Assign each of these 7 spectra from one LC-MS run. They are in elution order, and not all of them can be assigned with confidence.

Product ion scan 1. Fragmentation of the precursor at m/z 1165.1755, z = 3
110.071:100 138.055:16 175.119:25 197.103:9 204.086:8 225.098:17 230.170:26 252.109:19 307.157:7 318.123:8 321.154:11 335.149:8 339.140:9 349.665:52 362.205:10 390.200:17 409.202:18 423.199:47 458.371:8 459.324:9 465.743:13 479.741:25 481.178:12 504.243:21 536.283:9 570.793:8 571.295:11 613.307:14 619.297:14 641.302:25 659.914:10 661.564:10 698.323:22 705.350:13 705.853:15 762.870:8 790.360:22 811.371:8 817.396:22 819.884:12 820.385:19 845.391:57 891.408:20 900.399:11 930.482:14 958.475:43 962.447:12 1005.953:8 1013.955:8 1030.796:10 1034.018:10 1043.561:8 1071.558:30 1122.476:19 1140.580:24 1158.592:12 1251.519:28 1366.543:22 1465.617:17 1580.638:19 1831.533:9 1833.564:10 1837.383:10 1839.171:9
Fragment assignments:
175.119 → y1+
335.149 → y2+
619.297 → y5+
790.360 → y7+
891.408 → y8+
962.447 → y9+
1122.476 → y10+
1251.519 → y11+
1366.543 → y12+
1465.617 → y13+
1580.638 → y14+
390.200 → b1+
504.243 → b2+
641.302 → b3+
321.154 → b3++
698.323 → b4+
349.665 → b4++
845.391 → b5+
423.199 → b5++
958.475 → b6+
479.741 → b6++
1071.558 → b7+
536.283 → b7++
1158.592 → b8+
705.350 → b10++
819.884 → b12++
1013.955 → b15++
318.123 → y2-NH3+
1140.580 → b8-H2O+
570.793 → b8-H2O++
811.371 → b12-NH3++
362.205 → a1+
613.307 → a3+
817.396 → a5+
930.482 → a6+
1043.561 → a7+
197.103 → internal-SH-CO
225.098 → internal-SH
252.109 → internal-NH
339.140 → internal-SHN
481.178 → internal-HNND
110.071 → immonium H
230.170 → tag ion
571.295 → b8-H2O++ isotope
705.853 → b10++ isotope
820.385 → b12++ isotope
Putative peptide: (tmt)-C(cam)NHGFILSHNNDC(cam)IDVDEC(cam)ATGNGNLC(cam)R selected as M+2
Estimated confidence: 90%
Mods: a TMT 6/10/11-plex tag on the N-terminus, carbamidomethylation on C1, carbamidomethylation on C13, carbamidomethylation on C19 and carbamidomethylation on C27
Molecular formula: C137[13C]4H220N45[15N]O50S4
Calculated monoisotopic mass: 3490.5074 Da
Intensity explained: 84%
Bond coverage: 21 of 27
Protein: Fibrillin-1 (Fbn1, Q61554)
Residues the ladder does not order: H9-N10, N11-D12, C13-I14, G22-N23, G24-L26

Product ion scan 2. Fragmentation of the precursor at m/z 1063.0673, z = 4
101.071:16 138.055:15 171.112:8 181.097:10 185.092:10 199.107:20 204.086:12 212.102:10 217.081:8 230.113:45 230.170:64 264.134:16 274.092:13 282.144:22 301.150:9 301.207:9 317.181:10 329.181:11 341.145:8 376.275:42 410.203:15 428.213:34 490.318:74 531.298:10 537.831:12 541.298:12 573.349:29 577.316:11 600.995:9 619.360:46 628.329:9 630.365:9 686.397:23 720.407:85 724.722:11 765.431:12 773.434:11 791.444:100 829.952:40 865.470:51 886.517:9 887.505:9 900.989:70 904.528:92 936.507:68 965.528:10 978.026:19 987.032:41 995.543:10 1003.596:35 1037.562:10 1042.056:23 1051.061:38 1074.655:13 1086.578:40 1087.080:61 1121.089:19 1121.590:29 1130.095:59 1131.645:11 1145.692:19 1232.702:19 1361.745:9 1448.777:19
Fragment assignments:
376.275 → y1+
490.318 → y2+
619.360 → y3+
720.407 → y4+
791.444 → y5+
904.528 → y6+
1003.596 → y7+
1131.645 → y8+
1232.702 → y9+
1361.745 → y10+
1448.777 → y11+
301.207 → b1+
531.298 → b3+
630.365 → b4+
1074.655 → b6+
537.831 → b6++
1145.692 → b7+
573.349 → b7++
686.397 → b9++
765.431 → b11++
829.952 → b12++
865.470 → b13++
900.989 → b14++
936.507 → b15++
987.032 → b16++
1051.061 → b17++
1086.578 → b18++
1130.095 → b19++
773.434 → y5-H2O+
886.517 → y6-H2O+
887.505 → y6-NH3+
978.026 → b16-H2O++
1042.056 → b17-H2O++
1121.089 → b19-H2O++
1121.590 → b19-NH3++
171.112 → internal-PT-CO
181.097 → internal-PT-H2O
185.092 → internal-SP
199.107 → internal-PT
212.102 → internal-TQ-H2O
217.081 → internal-SE
230.113 → internal-TQ
301.150 → internal-ATQ
329.181 → internal-QLS
428.213 → internal-PTTQ
541.298 → internal-PTTQL
628.329 → internal-PTTQLS
101.071 → immonium Q
230.170 → tag ion
1087.080 → b18++ isotope
Putative peptide: (tmt)-ATEVSK(tmt)APEASEAAATQASPTTQLSETQVLATENK(tmt) selected as M+2
Estimated confidence: 95%
Mods: a TMT 6/10/11-plex tag on the N-terminus, a TMT 6/10/11-plex tag on K6 and a TMT 6/10/11-plex tag on K35
Molecular formula: C172[13C]12H307N44[15N]3O66
Calculated monoisotopic mass: 4246.2425 Da
Intensity explained: 90%
Bond coverage: 26 of 34
Protein: Melanoma-associated antigen D1 (Maged2, Q9ER67)
Residues the ladder does not order: T2-E3, S5-K6, P8-E9, A10-S11, P20-L24

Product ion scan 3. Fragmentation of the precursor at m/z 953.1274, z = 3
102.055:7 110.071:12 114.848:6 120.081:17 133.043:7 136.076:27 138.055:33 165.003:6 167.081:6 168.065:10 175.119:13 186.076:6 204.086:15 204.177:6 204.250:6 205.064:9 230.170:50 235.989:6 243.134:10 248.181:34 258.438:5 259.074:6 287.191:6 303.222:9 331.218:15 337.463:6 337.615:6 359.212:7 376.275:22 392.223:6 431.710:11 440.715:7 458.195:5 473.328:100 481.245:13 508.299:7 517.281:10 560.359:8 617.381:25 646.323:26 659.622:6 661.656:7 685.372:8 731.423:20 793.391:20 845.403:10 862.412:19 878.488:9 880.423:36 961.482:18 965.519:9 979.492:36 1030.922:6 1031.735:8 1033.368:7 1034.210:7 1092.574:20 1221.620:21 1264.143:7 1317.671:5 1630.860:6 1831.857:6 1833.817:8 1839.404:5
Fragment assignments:
376.275 → y1+
473.328 → y2+
560.359 → y3+
617.381 → y4+
731.423 → y5+
878.488 → y6+
965.519 → y7+
359.212 → b1+
517.281 → b3+
646.323 → b4+
793.391 → b5+
880.423 → b6+
979.492 → b7+
1092.574 → b8+
1221.620 → b9+
862.412 → b6-H2O+
961.482 → b7-H2O+
331.218 → a1+
205.064 → internal-M(ox)G
243.134 → internal-LE
102.055 → immonium E
120.081 → immonium F
136.076 → immonium Y
230.170 → tag ion
Putative peptide: (tmt)-ESAEFSVLEYSEM(ox)GSSFNGSPK(tmt) selected as M+1
Estimated confidence: 99%
Mods: a TMT 6/10/11-plex tag on the N-terminus, oxidation on M13 and a TMT 6/10/11-plex tag on K22
Molecular formula: C119[13C]8H192N26[15N]2O44S
Calculated monoisotopic mass: 2855.3577 Da
Intensity explained: 61%
Bond coverage: 15 of 21
Protein: Reticulon-4 (Rtn4, Q99P72)
Residues the ladder does not order: S2-A3, Y10-S15

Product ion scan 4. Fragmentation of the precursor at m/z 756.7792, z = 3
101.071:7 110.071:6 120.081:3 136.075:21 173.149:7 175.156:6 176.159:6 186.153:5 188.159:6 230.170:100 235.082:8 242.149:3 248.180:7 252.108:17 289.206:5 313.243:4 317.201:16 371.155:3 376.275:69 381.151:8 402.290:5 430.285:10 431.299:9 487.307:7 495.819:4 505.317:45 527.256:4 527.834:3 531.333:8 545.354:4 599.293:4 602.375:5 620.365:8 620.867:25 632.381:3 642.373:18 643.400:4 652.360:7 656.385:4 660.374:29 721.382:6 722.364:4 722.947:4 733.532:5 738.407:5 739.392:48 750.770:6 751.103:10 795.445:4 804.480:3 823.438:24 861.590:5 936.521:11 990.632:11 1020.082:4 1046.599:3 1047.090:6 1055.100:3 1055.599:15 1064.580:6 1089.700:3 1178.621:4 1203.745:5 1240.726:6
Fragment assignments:
376.275 → y1+
733.532 → y2+
861.590 → y3+
431.299 → y3++
990.632 → y4+
495.819 → y4++
1089.700 → y5+
545.354 → y5++
1203.745 → y6+
602.375 → y6++
722.947 → y8++
804.480 → y9++
317.201 → b1+
430.285 → b2+
531.333 → b3+
660.374 → b4+
823.438 → b5+
936.521 → b6+
1064.580 → b7+
1178.621 → b8+
487.307 → y4-NH3++
289.206 → a1+
402.290 → a2+
632.381 → a4+
795.445 → a5+
750.770 → precursor-NH3+++
242.149 → internal-LQ
101.071 → immonium Q
136.075 → immonium Y
230.170 → tag ion
751.103 → precursor-NH3+++ isotope
Putative peptide: (tmt)-SLTEYLQNVEQK(tmt)K(tmt) selected as M+1
Estimated confidence: 99%
Mods: a TMT 6/10/11-plex tag on the N-terminus, a TMT 6/10/11-plex tag on K12 and a TMT 6/10/11-plex tag on K13
Molecular formula: C93[13C]12H174N21[15N]3O30
Calculated monoisotopic mass: 2266.3141 Da
Intensity explained: 57%
Bond coverage: 12 of 12
Protein: Kinesin-1 heavy chain (Kif5b, Q61768)
Residues the ladder does not order: none

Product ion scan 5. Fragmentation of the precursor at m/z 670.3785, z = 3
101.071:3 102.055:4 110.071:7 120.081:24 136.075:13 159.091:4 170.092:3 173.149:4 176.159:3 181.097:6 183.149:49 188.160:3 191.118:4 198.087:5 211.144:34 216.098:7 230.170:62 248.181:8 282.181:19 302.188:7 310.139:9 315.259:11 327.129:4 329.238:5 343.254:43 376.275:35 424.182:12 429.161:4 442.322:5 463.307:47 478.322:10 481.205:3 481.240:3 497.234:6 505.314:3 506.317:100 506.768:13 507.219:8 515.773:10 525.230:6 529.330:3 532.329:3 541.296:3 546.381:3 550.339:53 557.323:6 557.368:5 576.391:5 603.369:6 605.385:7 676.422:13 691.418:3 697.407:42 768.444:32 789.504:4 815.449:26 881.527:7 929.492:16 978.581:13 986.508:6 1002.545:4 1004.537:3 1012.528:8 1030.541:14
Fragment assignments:
376.275 → y1+
463.307 → y2+
550.339 → y3+
697.407 → y4+
768.444 → y5+
881.527 → y6+
978.581 → y7+
343.254 → b1+
506.317 → b2+
603.369 → b3+
815.449 → b5+
929.492 → b6+
1030.541 → b7+
532.329 → y3-H2O+
1012.528 → b7-H2O+
315.259 → a1+
478.322 → a2+
1002.545 → a7+
183.149 → internal-PL-CO
198.087 → internal-NT-H2O
211.144 → internal-PL
216.098 → internal-NT
282.181 → internal-PLA
310.139 → internal-PPD
327.129 → internal-PDN
424.182 → internal-PPDN
525.230 → internal-PPDNT
120.081 → immonium F
136.075 → immonium Y
230.170 → tag ion
Putative peptide: (tmt)-LYPPDNTPLAFSSK(tmt) selected as M+1
Estimated confidence: 99%
Mods: a TMT 6/10/11-plex tag on the N-terminus and a TMT 6/10/11-plex tag on K14
Molecular formula: C88[13C]8H148N18[15N]2O26
Calculated monoisotopic mass: 2007.1083 Da
Intensity explained: 80%
Bond coverage: 12 of 13
Protein: Isoform 2 of Splicing regulatory glutamine/lysine-rich protein 1 (Srek1, Q8BZX4-2)
Residues the ladder does not order: P4-D5

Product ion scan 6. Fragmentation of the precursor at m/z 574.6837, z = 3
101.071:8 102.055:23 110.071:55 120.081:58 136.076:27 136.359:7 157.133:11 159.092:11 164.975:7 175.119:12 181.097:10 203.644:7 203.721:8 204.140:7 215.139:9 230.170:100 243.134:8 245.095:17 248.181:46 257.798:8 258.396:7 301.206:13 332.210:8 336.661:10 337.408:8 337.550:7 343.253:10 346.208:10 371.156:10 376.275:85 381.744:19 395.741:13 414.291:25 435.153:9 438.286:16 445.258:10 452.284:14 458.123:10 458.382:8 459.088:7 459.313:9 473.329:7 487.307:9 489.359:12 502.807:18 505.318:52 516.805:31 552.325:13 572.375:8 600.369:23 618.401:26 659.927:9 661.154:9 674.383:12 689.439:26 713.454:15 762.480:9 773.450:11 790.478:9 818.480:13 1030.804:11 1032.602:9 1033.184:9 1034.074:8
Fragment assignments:
376.275 → y1+
505.318 → y2+
618.401 → y3+
689.439 → y4+
818.480 → y5+
346.208 → b4++
790.478 → b5+
395.741 → b5++
452.284 → b6++
1032.602 → b7+
516.805 → b7++
552.325 → b8++
487.307 → y2-H2O+
674.383 → b4-NH3+
773.450 → b5-NH3+
762.480 → a5+
102.055 → immonium E
120.081 → immonium F
230.170 → tag ion
Putative peptide: (tmt)-RFGTVLEALEK(tmt) selected as M+1
Estimated confidence: 99%
Mods: a TMT 6/10/11-plex tag on the N-terminus and a TMT 6/10/11-plex tag on K11
Molecular formula: C73[13C]8H135N17[15N]2O21
Calculated monoisotopic mass: 1720.0289 Da
Intensity explained: 48%
Bond coverage: 7 of 10
Protein: Coiled-coil and C2 domain-containing protein 1B (Cc2d1b, Q8BRN9)
Residues the ladder does not order: R1-T4

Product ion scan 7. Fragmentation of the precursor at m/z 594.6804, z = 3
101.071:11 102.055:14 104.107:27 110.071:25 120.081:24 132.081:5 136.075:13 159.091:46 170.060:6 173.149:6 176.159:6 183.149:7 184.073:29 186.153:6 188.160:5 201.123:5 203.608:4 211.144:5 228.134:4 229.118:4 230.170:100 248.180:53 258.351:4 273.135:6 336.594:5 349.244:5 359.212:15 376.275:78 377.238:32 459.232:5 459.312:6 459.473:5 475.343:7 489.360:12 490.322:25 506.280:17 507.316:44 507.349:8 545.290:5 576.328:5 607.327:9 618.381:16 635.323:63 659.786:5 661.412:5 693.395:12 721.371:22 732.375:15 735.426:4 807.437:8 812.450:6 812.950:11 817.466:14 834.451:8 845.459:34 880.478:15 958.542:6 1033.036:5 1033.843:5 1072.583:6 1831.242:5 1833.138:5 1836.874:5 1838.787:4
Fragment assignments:
376.275 → y1+
475.343 → y2+
735.426 → y4+
721.371 → b5+
834.451 → b6+
359.212 → y4-H2O++
817.466 → y5-NH3+
102.055 → immonium E
136.075 → immonium Y
230.170 → tag ion
Putative peptide: (tmt)-AAAYDLLVEMVK(tmt) selected as M+1
Estimated confidence: 60%

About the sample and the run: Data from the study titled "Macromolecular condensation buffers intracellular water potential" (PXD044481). Organism of origin: Mus musculus. Experimental condition: material: primary lung fibroblasts; tmt channels: control, hypoosmotic, hyperosmotic, low temperature, high temperature (duplicates) mixed in one run. Proteins were proteolysed with trypsin. The instrument was Q Exactive, and the fragmentation method was HCD.